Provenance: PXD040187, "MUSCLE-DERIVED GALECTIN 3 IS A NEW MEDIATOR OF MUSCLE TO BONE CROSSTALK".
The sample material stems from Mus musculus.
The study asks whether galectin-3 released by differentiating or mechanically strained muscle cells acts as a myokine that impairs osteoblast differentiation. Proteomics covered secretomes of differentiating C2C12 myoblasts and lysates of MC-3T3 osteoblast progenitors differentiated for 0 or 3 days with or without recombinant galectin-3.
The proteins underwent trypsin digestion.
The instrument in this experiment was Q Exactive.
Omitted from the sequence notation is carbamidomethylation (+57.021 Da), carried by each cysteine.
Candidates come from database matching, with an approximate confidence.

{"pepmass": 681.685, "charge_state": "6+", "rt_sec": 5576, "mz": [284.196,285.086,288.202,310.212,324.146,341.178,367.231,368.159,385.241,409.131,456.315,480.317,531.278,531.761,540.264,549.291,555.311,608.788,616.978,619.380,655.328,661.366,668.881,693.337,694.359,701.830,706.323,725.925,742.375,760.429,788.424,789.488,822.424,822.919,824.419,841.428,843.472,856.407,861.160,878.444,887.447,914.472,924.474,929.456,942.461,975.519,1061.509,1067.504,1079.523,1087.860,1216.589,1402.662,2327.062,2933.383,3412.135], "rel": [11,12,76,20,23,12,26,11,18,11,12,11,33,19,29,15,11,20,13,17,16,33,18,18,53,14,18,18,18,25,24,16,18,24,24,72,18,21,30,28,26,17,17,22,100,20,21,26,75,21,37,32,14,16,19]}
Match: GILTLKYPIEHGIVTNWDDM[+15.9949]EKIWHHTFYNELR (uncertain, 60%); or GILTLKYPIEHGIVTNW[+15.9949]DDMEKIWHHTFYNELR (outside chance, 15%); or GILTLKYPIEH[+15.9949]GIVTNWDDMEKIWHHTFYNELR (outside chance, 10%); or GILTLKYP[+15.9949]IEHGIVTNWDDMEKIWHHTFYNELR (outside chance, 5%)
Localization is not certain.
Measured neutral mass: 4084.066 Da
Fragment ions, taking the likeliest candidate: [(288.202, "y2+ +LR"), (531.278, "y4+ +NE"), (694.359, "y5+ +Y"), (841.428, "y6+ +F"), (942.461, "y7+ +T"), (1079.523, "y8+ +H"), (540.264, "y8++"), (1216.589, "y9+ +H"), (608.788, "y9++"), (1402.662, "y10+ +W"), (701.830, "y10++"), (822.424, "y12++ +KI"), (284.196, "b3+ +GIL"), (385.241, "b4+ +T"), (789.488, "b7+ +LKY"), (924.474, "y7-H2O+"), (1061.509, "y8-H2O+"), (531.761, "y8-NH3++"), (878.444, "y13-NH3++"), (367.231, "b4-H2O+"), (480.317, "b5-H2O+"), (324.146, "WH internal"), (456.315, "LTLK internal"), (822.919, "y12++ isotope")]